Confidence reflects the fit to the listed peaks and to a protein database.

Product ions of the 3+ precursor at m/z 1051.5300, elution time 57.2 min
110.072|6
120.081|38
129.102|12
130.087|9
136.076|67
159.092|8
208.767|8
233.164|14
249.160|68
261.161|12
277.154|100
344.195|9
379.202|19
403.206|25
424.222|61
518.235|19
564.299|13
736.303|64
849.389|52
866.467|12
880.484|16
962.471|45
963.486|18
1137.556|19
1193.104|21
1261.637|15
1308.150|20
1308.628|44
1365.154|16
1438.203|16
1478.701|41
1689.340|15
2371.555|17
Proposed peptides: {"YLFLTELSQVQTHISDTNVILSMDNNR via the M+1 peak": "fairly confident"}
Modified residues: none
From protein: Keratin, type II cytoskeletal 1b (KRT77, Q7Z794)
Protein positions: 301-327
Taxon: Homo sapiens
Stretches of unproven order: Y1-L2, T5-E6, S8-I14, S15-V19, S22-M23, N25-R27
Annotation:
110.072|6 (Imm-H)
120.081|38 (Imm-F)
129.102|12 (unassigned)
130.087|9 (unassigned)
136.076|67 (Imm-Y)
159.092|8 (unassigned)
208.767|8 (unassigned)
233.164|14 (int LF-CO)
249.160|68 (a2+)
261.161|12 (int LF)
277.154|100 (b2+)
344.195|9 (unassigned)
379.202|19 (unassigned)
403.206|25 (y3+)
424.222|61 (b3+)
518.235|19 (y4+)
564.299|13 (unassigned)
736.303|64 (y6+)
849.389|52 (y7+)
866.467|12 (unassigned)
880.484|16 (b7+)
962.471|45 (y8+)
963.486|18 (unassigned)
1137.556|19 (unassigned)
1193.104|21 (y21++)
1261.637|15 (unassigned)
1308.150|20 (y23++)
1308.628|44 (unassigned)
1365.154|16 (unassigned)
1438.203|16 (y25++)
1478.701|41 (y13+)
1689.340|15 (unassigned)
2371.555|17 (unassigned)

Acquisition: The sample was obtained from Homo sapiens. The protein sample was treated with trypsin for digestion. Fragmentation by HCD.